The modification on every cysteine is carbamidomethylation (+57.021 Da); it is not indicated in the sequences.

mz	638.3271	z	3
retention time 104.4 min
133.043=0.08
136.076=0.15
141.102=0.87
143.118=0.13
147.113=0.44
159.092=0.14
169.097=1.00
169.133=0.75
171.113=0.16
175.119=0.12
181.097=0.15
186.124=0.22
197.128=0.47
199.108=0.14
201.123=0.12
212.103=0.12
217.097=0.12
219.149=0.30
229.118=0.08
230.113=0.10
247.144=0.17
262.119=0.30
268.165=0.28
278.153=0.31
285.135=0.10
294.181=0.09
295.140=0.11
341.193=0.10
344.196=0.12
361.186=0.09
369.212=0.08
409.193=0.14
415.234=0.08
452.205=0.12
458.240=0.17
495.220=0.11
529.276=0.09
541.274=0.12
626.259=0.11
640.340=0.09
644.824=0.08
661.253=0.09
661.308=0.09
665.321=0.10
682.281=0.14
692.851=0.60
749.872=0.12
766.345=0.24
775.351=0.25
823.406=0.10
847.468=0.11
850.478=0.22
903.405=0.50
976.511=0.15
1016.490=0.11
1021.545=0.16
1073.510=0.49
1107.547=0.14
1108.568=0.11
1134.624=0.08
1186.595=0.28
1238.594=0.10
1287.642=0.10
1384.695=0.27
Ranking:
* APVFNPTLGIHEVEMMK | very strong
Modifications: none; Elemental formula: C86H137N21O24S2; Precursor error: +0.4 ppm; Share of listed intensity explained: 73%; Backbone bonds with an ion: 13 of 16; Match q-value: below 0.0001; Organism: Dicentrarchus labrax; Observed mass: 1911.959 Da; Order taken from the database: A1-P2, E12-E14
Ion assignments: {"a2": 141.102, "internal-LG-CO": 143.118, "y1": 147.113, "b2": 169.097, "internal-PV-CO": 169.133, "internal-LG": 171.113, "internal-PT-H2O": 181.097, "internal-PV": 197.128, "internal-PT": 199.108, "internal-EV-CO": 201.123, "internal-NP": 212.103, "internal-VF-CO": 219.149, "internal-EV": 229.118, "internal-VF": 247.144, "internal-FN": 262.119, "b3": 268.165, "y2": 278.153, "internal-PVF": 344.196, "internal-VFN": 361.186, "internal-PTLG": 369.212, "y3": 409.193, "b4": 415.234, "y7++": 452.205, "internal-PVFN": 458.240, "internal-HEVE": 495.220, "b5": 529.276, "y12++": 692.851, "y13++": 749.872, "y6": 766.345, "y14++": 823.406, "y7": 903.405, "y8": 1016.490, "y9": 1073.510, "y10": 1186.595, "y11": 1287.642, "y12": 1384.695}

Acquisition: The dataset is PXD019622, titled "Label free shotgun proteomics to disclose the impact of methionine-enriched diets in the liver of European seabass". The sample was taken from Dicentrarchus labrax. Sample details: material: liver; time: 85 days of feeding. For digestion, trypsin was used. Note that the instrument was Q Exactive.